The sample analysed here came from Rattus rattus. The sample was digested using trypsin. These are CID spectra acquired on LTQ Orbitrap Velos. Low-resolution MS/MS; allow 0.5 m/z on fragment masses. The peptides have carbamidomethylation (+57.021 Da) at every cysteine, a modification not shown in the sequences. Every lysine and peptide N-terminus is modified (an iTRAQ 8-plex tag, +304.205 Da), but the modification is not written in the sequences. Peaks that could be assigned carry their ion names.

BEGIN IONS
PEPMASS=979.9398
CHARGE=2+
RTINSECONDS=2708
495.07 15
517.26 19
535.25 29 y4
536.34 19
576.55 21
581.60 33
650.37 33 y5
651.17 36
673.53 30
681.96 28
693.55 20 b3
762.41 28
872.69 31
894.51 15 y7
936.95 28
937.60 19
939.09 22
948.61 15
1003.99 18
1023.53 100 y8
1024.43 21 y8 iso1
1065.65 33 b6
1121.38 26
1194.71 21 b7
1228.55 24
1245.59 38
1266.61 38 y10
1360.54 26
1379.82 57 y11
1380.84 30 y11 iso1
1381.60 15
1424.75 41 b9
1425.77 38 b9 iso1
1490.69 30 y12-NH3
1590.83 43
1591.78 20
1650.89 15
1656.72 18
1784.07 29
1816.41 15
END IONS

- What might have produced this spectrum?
  1. M(+15.99)QLQDEEDDSLCR, probability 0.99

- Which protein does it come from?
  E3 ubiquitin-protein ligase RNF34 (Rnf34, Q6AYH3, Rattus norvegicus), residues 323 to 335.

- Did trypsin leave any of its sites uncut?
  It has none.

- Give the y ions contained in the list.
  y4, y5, y7, y8, y10 and y11.

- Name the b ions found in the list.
  b3, b6, b7 and b9.